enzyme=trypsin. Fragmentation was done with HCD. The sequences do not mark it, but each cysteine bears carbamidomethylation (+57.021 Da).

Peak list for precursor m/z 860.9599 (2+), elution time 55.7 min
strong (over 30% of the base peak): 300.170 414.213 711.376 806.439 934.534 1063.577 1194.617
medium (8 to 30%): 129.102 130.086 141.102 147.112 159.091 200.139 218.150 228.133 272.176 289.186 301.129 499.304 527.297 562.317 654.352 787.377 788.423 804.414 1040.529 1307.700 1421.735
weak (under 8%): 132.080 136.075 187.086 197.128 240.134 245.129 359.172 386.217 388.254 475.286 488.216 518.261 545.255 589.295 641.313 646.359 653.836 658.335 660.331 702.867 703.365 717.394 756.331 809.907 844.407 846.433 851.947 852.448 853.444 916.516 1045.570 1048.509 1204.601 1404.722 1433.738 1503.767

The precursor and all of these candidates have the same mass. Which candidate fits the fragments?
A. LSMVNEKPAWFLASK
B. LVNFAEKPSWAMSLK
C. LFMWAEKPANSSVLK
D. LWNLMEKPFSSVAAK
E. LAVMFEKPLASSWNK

D. b and y ions matched: 2 for A, 2 for B, 2 for C, 21 for D and 4 for E.

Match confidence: very high, 99%
Ion assignments: 806.439: y8+, 414.213: b3+, 300.170: b2+, 1194.617: y11+, 1063.577: y10+, 934.534: y9+, 711.376: y13++, 527.297: b4+, 289.186: y3+, 218.150: y2+, 129.102: y1-H2O+, 272.176: a2+, 1421.735: y13+, 1307.700: y12+, 804.414: y14++, 147.112: y1+, 200.139: y2-H2O+, 301.129: internal-WN, 654.352: y12++, 499.304: a4+, 228.133: internal-NL, 787.377: b6+, 159.091: immonium W, 562.317: y6+, 788.423: y8-H2O+, 130.086: y1-NH3+, 658.335: b5+, 589.295: y11-NH3++, 359.172: internal-NLM, 488.216: internal-NLME, 852.448: precursor-NH3++, 388.254: y4+, 245.129: internal-LM, 475.286: y5+, 545.255: internal-WNLM, 1045.570: y10-H2O+, 1404.722: y13-NH3+, 641.313: b5-NH3+, 1503.767: b13+, 916.516: y9-H2O+, 702.867: y13-NH3++, 386.217: a3+, 851.947: precursor-H2O++, 518.261: internal-PFSSV